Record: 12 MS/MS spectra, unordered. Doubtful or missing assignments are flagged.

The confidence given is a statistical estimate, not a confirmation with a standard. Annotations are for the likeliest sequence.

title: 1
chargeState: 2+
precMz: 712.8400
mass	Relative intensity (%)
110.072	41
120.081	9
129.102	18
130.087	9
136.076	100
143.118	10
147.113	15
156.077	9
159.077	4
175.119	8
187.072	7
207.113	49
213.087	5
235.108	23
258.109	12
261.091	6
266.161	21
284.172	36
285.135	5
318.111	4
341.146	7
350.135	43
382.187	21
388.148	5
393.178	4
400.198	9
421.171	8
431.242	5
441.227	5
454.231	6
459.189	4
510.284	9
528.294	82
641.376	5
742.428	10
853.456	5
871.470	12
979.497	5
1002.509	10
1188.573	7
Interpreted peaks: y1 at 147.113, y2 at 284.172, y3 at 431.242, y4 at 528.294, y5 at 641.376, y6 at 742.428, y7 at 871.470, y8 at 1002.509, y10 at 1188.573, b2 at 235.108, b3 at 350.135, b4 at 421.171, y1-H2O at 129.102, y1-NH3 at 130.087, y2-H2O at 266.161, y4-H2O at 510.284, y7-H2O at 853.456, a2 at 207.113, a4 at 393.178, int. AD-CO at 159.077, int. AD at 187.072, int. ADA at 258.109, int. ME at 261.091, int. FH at 285.135, int. DAM at 318.111, int. PFH at 382.187, imm. H at 110.072, imm. F at 120.081, imm. Y at 136.076
Best match: YADAMETIPFHK picked at isotope +2 [very high]
PTMs: none | Theoretical neutral mass: 1421.6649 Da | Order taken from the database: Y1-A2

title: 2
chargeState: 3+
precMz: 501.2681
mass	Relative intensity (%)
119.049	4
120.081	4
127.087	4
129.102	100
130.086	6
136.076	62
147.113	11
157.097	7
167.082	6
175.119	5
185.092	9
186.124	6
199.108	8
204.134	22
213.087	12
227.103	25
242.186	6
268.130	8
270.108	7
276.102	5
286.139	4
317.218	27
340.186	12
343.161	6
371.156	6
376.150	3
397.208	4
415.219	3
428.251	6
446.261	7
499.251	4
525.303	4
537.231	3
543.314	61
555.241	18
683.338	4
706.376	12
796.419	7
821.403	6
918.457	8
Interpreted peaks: y1 at 147.113, y2 at 204.134, y3 at 317.218, y4 at 446.261, y5 at 543.314, y6 at 706.376, y7 at 821.403, y8 at 918.457, b2 at 242.186, b8 at 796.419, y1-H2O at 129.102, y1-NH3 at 130.086, y2-H2O at 186.124, y4-H2O at 428.251, y5-H2O at 525.303, int. PS-CO at 157.097, int. PS-H2O at 167.082, int. PS at 185.092, int. PE-CO at 199.108, int. PD at 213.087, int. PE at 227.103, int. PST-H2O at 268.130, int. GPD at 270.108, int. PST at 286.139, int. PEL at 340.186, int. PSTG at 343.161, int. TGPD at 371.156, int. PDY at 376.150, int. PELG at 397.208, int. PSTGPD at 555.241, imm. Y at 136.076
Best match: IKPSTGPDYPELGK [very high]
PTMs: none | Theoretical neutral mass: 1500.7824 Da | Order taken from the database: I1-K2, P3-G6

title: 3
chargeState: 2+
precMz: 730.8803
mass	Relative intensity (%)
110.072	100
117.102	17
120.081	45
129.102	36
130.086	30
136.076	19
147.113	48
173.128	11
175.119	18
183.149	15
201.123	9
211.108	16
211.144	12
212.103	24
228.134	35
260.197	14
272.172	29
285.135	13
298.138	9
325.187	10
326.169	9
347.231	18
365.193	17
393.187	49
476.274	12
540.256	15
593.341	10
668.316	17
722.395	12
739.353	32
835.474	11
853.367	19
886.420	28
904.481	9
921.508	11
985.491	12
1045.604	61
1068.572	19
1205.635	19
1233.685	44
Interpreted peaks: y1 at 147.113, y2 at 260.197, y3 at 347.231, y4 at 476.274, y8 at 921.508, y9 at 1068.572, y10 at 1205.635, b3 at 393.187, b4 at 540.256, b5 at 668.316, b6 at 739.353, b7 at 886.420, b8 at 985.491, y1-H2O at 129.102, y1-NH3 at 130.086, y8-NH3 at 904.481, a2 at 228.134, a3 at 365.193, int. SL-CO at 173.128, int. SL at 201.123, int. HF at 285.135, imm. H at 110.072, imm. F at 120.081
Best match: [Formyl]-QVHFQAFVESLK [high]
PTMs: formylation on the N-terminus | Theoretical neutral mass: 1459.7460 Da | Order taken from the database: Q1-V2

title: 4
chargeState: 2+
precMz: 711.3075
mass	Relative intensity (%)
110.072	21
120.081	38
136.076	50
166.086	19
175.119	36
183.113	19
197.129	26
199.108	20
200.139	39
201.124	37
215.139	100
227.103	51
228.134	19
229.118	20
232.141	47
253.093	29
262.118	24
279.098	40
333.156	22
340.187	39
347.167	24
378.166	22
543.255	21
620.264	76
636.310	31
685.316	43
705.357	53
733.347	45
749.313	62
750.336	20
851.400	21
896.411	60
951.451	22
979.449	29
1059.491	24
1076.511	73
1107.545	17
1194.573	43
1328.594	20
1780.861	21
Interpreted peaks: y1 at 175.119, y2 at 232.141, y3 at 347.167, y6 at 620.264, y7 at 733.347, y8 at 896.411, b2 at 279.098, b3 at 378.166, y9-CH4SO at 979.449, imm. Y at 136.076
Best match: YDVM[Oxidation]YIGTDDGR picked at isotope +1 [very high]
PTMs: oxidation on M4 | Theoretical neutral mass: 1419.5976 Da | Order taken from the database: Y1-D2, G7-D9

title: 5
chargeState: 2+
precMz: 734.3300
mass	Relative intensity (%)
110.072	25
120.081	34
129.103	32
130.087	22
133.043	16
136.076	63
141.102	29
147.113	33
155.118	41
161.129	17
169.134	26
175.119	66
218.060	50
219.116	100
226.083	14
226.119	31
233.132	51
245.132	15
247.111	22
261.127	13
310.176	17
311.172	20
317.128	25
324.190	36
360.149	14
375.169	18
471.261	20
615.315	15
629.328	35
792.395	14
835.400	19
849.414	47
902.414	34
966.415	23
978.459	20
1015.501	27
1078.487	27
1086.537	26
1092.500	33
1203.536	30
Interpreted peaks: none
Best match: unidentified

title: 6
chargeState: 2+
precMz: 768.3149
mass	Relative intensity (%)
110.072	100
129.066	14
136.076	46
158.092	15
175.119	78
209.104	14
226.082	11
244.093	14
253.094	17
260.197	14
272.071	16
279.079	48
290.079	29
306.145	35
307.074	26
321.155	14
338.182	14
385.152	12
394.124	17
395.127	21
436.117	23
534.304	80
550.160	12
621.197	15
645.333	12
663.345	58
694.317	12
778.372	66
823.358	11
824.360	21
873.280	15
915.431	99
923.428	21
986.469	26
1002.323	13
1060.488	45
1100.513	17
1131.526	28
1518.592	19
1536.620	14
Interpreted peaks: y1 at 175.119, y2 at 338.182, y4 at 534.304, y5 at 663.345, y6 at 778.372, y7 at 915.431, y8 at 986.469, y9 at 1100.513, b2 at 307.074, b3 at 436.117, b4 at 550.160, b5 at 621.197, b7 at 873.280, b8 at 1002.323, y1-NH3 at 158.092, y2-NH3 at 321.155, y5-H2O at 645.333, a2 at 279.079, int. AH at 209.104, int. EN-H2O at 226.082, int. EN at 244.093, int. HD at 253.094, imm. H at 110.072, imm. Y at 136.076
Best match: C[Pyro-carbamidomethyl]YENAHDEPVYR [moderate]

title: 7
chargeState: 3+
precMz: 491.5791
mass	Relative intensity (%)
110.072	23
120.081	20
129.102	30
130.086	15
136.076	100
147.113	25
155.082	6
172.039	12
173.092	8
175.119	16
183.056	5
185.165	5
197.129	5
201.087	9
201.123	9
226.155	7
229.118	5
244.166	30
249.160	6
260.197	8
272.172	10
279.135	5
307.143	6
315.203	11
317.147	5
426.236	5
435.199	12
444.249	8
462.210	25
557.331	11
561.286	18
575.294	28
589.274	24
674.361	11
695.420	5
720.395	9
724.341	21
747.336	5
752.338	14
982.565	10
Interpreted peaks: y1 at 147.113, y2 at 244.166, y3 at 315.203, y4 at 444.249, y5 at 557.331, y6 at 720.395, b3 at 435.199, b5 at 589.274, b6 at 752.338, y1-H2O at 129.102, y1-NH3 at 130.086, y2-H2O at 226.155, y4-H2O at 426.236, a6 at 724.341, int. PG at 155.082, int. EA-CO at 173.092, int. EA at 201.087, imm. Y at 136.076
Best match: YRDPGYYLEAPK picked at isotope +1 [very high]
PTMs: none | Theoretical neutral mass: 1470.7143 Da | Order taken from the database: Y1-D3, P4-G5

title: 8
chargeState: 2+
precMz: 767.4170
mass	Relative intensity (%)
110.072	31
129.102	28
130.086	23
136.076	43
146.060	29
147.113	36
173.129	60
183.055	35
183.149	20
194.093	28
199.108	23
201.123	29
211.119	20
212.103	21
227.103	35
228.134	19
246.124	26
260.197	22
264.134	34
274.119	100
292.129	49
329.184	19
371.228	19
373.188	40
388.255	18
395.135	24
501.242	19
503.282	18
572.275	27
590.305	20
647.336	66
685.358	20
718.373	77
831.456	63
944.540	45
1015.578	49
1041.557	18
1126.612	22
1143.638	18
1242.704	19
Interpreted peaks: y1 at 147.113, y2 at 260.197, y3 at 388.255, y4 at 503.282, y6 at 647.336, y7 at 718.373, y8 at 831.456, y9 at 944.540, y10 at 1015.578, y11 at 1143.638, y12 at 1242.704, b2 at 292.129, y1-H2O at 129.102, y1-NH3 at 130.086, y3-NH3 at 371.228, y11-NH3 at 1126.612, b2-H2O at 274.119, b3-H2O at 373.188, b4-H2O at 501.242, a2 at 264.134, int. TV-CO at 173.129, int. TV at 201.123, int. VQ at 228.134, int. TVQ at 329.184
Best match: W[Trp->Kynurenin]TVQALLAGSDQIK [high]
PTMs: oxidation to kynurenine on W1 | Theoretical neutral mass: 1532.8199 Da | Order taken from the database: W1-T2, G9-S10

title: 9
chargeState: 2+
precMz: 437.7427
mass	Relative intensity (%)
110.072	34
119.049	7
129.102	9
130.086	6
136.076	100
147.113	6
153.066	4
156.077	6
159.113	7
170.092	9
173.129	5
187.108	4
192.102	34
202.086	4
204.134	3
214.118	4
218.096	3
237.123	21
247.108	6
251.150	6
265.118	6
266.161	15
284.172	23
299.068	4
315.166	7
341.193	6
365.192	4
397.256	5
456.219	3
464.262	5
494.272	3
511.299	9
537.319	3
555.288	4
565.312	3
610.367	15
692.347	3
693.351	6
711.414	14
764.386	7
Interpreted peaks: y1 at 147.113, y2 at 284.172, y3 at 397.256, y4 at 511.299, y5 at 610.367, y6 at 711.414, b2 at 265.118, y1-H2O at 129.102, y1-NH3 at 130.086, y2-H2O at 266.161, y4-NH3 at 494.272, b2-H2O at 247.108, a2 at 237.123, int. VN at 214.118, int. LH at 251.150, int. TVN at 315.166, int. NLH at 365.192, int. VNLH at 464.262, imm. H at 110.072, imm. Y at 136.076
Best match: YTVNLHK [very high]
PTMs: none | Theoretical neutral mass: 873.4709 Da | Order taken from the database: none

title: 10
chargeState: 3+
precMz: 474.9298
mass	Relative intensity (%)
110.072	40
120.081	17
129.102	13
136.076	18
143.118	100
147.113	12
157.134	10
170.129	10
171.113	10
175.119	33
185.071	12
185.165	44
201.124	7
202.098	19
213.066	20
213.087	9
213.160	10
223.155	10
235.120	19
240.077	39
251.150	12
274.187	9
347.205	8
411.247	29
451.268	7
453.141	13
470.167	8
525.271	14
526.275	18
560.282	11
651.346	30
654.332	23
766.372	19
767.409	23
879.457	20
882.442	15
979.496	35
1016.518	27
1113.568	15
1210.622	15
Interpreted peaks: y1 at 175.119, y3 at 451.268, y5 at 651.346, y6 at 766.372, y7 at 879.457, y8 at 1016.518, y9 at 1113.568, y10 at 1210.622, b2 at 213.160, a2 at 185.165, int. PPHLN[Deamidated] at 560.282, imm. H at 110.072, imm. Y at 136.076
Best match: IVPPHLN[Deamidated]AEIYR [very high]
PTMs: deamidation on N7 | Theoretical neutral mass: 1421.7667 Da | Order taken from the database: I1-V2, A8-E9, I10-Y11

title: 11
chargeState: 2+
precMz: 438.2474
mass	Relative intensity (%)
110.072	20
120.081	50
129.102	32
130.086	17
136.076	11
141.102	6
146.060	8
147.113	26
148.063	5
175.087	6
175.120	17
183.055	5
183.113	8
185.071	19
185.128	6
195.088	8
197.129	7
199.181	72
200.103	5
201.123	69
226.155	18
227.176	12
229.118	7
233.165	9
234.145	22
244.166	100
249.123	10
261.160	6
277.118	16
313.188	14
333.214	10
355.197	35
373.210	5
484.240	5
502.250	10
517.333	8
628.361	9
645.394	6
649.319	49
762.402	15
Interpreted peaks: y1 at 147.113, y2 at 244.166, y3 at 373.210, y4 at 502.250, y5 at 649.319, y6 at 762.402, b2 at 227.176, y1-H2O at 129.102, y1-NH3 at 130.086, y2-H2O at 226.155, y3-H2O at 355.197, y4-H2O at 484.240, a2 at 199.181, int. LF-CO at 233.165, int. FE-CO at 249.123, int. LF at 261.160, int. FE at 277.118, imm. F at 120.081
Best match: LLFEEPK [very high]
PTMs: none | Theoretical neutral mass: 874.4800 Da | Order taken from the database: none

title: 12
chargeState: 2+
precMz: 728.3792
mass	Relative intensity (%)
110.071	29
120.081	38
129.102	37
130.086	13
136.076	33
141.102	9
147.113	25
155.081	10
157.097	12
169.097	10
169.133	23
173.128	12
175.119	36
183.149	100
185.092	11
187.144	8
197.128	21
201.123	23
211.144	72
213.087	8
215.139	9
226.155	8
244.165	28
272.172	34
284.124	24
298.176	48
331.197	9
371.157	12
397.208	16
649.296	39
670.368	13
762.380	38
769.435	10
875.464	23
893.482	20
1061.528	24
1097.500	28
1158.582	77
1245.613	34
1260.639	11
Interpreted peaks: y1 at 147.113, y2 at 244.165, y3 at 331.197, y6 at 649.296, y7 at 762.380, y8 at 875.464, y10 at 1061.528, y11 at 1158.582, y12 at 1245.613, b2 at 211.144, b3 at 298.176, y1-H2O at 129.102, y1-NH3 at 130.086, y2-H2O at 226.155, a2 at 183.149, int. PG at 155.081, int. SP-CO at 157.097, int. LS-CO at 173.128, int. SP at 185.092, int. LS at 201.123, int. PGE at 284.124, int. SPGE at 371.157, int. PGEI at 397.208
Best match: PLSPGEILGC[Carbamidomethyl]TSPK [very high]
PTMs: carbamidomethylation on C10 | Theoretical neutral mass: 1454.7439 Da | Order taken from the database: P1-L2, G5-E6, G9-T11

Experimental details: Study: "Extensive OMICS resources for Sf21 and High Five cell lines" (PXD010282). The study covers Spodoptera frugiperda and Trichoplusia ni. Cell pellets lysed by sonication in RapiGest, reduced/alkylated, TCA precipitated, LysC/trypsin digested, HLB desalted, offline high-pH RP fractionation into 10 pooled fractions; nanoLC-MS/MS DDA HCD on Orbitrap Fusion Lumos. Digestion: trypsin. Peaks come from MaxQuant's processed lists, in which most multiply charged fragments are given as 1+.